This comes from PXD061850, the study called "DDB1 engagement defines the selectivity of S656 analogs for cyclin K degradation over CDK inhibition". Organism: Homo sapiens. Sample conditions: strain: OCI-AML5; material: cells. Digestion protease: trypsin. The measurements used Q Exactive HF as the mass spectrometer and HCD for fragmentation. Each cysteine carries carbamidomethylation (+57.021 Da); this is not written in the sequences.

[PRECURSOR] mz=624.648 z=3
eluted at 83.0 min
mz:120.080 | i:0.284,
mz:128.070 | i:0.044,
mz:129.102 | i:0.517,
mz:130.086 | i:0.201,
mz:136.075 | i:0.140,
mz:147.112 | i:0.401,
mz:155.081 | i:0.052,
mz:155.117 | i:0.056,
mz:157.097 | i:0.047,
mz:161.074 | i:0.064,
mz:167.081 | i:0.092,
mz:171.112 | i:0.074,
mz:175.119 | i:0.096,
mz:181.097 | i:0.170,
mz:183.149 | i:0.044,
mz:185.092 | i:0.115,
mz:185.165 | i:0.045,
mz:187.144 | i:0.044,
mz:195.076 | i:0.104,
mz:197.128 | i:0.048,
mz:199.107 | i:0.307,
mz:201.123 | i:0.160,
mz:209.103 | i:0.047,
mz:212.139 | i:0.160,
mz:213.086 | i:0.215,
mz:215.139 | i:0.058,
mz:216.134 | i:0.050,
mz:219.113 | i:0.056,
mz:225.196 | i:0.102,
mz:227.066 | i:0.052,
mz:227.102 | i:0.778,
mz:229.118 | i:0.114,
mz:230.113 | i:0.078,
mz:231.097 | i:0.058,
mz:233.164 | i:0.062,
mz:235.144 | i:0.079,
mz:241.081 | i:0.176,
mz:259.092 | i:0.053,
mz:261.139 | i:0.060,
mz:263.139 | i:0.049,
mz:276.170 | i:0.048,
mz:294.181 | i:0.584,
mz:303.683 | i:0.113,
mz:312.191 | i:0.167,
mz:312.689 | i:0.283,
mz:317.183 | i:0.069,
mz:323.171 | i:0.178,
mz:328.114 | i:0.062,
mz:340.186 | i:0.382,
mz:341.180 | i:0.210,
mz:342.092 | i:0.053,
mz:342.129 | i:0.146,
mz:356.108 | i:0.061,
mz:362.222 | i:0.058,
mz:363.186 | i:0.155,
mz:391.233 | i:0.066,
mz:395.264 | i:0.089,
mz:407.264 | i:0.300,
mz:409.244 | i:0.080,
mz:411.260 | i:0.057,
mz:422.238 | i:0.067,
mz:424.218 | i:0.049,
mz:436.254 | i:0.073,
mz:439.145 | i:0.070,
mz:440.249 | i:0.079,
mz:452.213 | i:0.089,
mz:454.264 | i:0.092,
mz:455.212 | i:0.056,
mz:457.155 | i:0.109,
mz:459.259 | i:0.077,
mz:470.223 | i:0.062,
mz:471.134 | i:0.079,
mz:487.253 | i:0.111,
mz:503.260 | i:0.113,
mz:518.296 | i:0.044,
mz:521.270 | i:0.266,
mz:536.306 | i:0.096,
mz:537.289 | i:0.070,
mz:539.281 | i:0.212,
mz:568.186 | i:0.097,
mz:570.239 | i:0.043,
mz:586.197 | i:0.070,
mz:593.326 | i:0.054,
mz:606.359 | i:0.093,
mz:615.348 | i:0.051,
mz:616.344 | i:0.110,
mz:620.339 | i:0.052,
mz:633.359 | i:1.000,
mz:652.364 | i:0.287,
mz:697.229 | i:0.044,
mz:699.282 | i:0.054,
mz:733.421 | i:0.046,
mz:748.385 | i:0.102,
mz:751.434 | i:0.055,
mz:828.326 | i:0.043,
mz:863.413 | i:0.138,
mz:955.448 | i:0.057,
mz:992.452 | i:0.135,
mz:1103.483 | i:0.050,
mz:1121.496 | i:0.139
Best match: (+26)-EGKPTIVEEDDPELFK (confidence 90%)
Modified residues: an acetaldehyde adduct on the N-terminus; Calculated monoisotopic mass: 1870.9200 Da; Intensity explained: 70%; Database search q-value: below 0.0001; Neutral mass: 1870.922 Da
Marked peaks:
y1 +K 147.112
y2 +F 294.181
y3 +L 407.264
y4 +E 536.306
y5 +P 633.359
y5++ 317.183
y6 +D 748.385
y7 +D 863.413
y8 +E 992.452
y9 +E 1121.496
b2 +(+26)-EG 213.086
b3 +K 341.180
b5 +PT 539.281
b6 +I 652.364
b7 +V 751.434
y1-H2O 129.102
y1-NH3 130.086
y2-H2O 276.170
y4-H2O 518.296
y5-H2O 615.348
y9-H2O 1103.483
b2-H2O 195.076
b3-H2O 323.171
b5-H2O 521.270
b5-H2O++ 261.139
b7-H2O 733.421
a1 128.070
a2 185.092
int PT-CO 171.112
int PT-H2O 181.097
int TI-CO 187.144
int TI-H2O 197.128
int PT 199.107
int VE-CO 201.123
int TI 215.139
int PE 227.102
int VE 229.118
int EE-CO 231.097
int EE-H2O 241.081
int EE 259.092
int PTI 312.191
int DDP 328.114
int PEL 340.186
int DPE 342.129
int PTIV 411.260
int DPEL 455.212
int EDDP 457.155
int PELF 487.253
imm(F) 120.080